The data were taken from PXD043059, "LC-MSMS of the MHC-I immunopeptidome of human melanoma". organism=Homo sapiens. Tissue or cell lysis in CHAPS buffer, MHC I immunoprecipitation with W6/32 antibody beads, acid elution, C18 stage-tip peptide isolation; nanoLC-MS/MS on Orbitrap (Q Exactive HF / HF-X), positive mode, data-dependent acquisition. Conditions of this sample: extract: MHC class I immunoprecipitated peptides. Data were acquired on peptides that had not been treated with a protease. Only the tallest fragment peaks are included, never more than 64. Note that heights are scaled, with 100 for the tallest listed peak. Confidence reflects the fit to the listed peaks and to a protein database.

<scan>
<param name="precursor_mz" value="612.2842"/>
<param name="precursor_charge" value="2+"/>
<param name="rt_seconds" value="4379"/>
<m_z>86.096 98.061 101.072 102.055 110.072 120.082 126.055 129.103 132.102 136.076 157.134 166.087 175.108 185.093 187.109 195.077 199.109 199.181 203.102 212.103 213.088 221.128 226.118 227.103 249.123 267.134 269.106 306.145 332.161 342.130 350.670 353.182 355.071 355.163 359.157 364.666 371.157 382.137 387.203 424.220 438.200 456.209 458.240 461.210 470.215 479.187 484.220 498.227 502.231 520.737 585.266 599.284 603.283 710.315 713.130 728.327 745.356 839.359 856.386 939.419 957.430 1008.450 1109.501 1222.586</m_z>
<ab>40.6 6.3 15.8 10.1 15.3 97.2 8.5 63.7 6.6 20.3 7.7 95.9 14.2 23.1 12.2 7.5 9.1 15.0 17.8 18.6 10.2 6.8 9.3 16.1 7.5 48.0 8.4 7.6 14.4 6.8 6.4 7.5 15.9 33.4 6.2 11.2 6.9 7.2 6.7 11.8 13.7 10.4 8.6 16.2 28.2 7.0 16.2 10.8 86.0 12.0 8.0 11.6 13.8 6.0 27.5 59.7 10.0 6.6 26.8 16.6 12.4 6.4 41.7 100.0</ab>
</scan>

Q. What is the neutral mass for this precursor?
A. 1222.554 Da = 2 × (m/z − 1.00728).

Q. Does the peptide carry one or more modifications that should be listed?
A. Affirmative: cyclisation to pyroglutamate on the N-terminus.

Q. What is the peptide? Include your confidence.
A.
* (pyro)-QFKDPEQTTF (confidence 0.99)

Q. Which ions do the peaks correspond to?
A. 166.087 y1 +F | 267.134 y2 +T | 387.203 b3 +(pyro)-QFK | 502.231 b4 +D | 599.284 b5 +P | 728.327 b6 +E | 364.666 b6 2+ | 856.386 b7 +Q | 957.430 b8 +T | 249.123 y2-H2O | 484.220 b4-H2O | 710.315 b6-H2O | 839.359 b7-NH3 | 939.419 b8-H2O | 470.215 b8-H2O 2+ | 520.737 b9-H2O 2+ | 603.283 p-H2O 2+ | 175.108 internal-TT-CO | 185.093 internal-DP-CO | 199.109 internal-PE-CO | 203.102 internal-TT | 213.088 internal-DP | 227.103 internal-PE | 342.130 internal-DPE | 355.163 internal-PEQ | 359.157 internal-EQT | 456.209 internal-PEQT | 101.072 immonium Q | 102.055 immonium E | 120.082 immonium F

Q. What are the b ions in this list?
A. b3, b4, b5, b6, b7 and b8.

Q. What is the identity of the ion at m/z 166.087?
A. Peak at m/z 166.087, assigned y1: the last residue (F), charge 1+.

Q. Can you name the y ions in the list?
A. y1 and y2.